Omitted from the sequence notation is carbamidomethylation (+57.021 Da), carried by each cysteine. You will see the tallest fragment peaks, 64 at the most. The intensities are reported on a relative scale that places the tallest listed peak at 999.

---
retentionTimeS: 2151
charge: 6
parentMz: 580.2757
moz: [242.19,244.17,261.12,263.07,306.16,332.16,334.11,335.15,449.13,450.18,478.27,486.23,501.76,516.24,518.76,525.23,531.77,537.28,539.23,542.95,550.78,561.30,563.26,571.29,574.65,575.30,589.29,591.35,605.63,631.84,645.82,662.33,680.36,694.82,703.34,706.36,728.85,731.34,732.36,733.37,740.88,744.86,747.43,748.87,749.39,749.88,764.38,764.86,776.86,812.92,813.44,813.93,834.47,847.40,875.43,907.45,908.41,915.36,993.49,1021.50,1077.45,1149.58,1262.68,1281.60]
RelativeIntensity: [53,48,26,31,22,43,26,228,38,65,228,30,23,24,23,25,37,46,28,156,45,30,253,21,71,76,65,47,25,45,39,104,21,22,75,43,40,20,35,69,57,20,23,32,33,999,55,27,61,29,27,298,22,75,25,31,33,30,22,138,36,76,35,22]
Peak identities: 764.38: y14-NH3 2+, 550.78: y9 2+, 749.39: y21 3+, 907.45: y17 2+
Proposed peptide: GGYSYDGAEYPAHPVVPTAGDSGKPPM(ox)HPGHRR, weak, 60%
Precursor neutral mass: 3475.611 Da
Likely also present: ADM(ox)DIDSKNAVIDCR/3 at m/z 580.26, with 334.11: b3, 335.15: y2, 449.13: b4, 450.18: y3, 563.26: y4, 662.33: y5, 733.37: y6, 847.40: y7, 1077.45: b10

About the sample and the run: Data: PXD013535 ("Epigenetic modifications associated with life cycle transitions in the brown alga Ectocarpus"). The sample analysed here came from Ectocarpus siliculosus. Histones acid-extracted from isolated nuclei, TCA-precipitated, separated on 14% SDS-PAGE; bands excised and digested with trypsin/LysC (or chymotrypsin, ArgC, elastase); nanoLC-MS/MS on Q Exactive HF-X or TripleTOF 6600, Mascot search. Sample conditions: strain: Ec32; material: histones from isolated nuclei; extract: acid-extracted histones, SDS-PAGE gel band, protease digest. The proteins underwent trypsin digestion. The peptide ions were fragmented by HCD; the mass spectrometer was Q Exactive HF-X.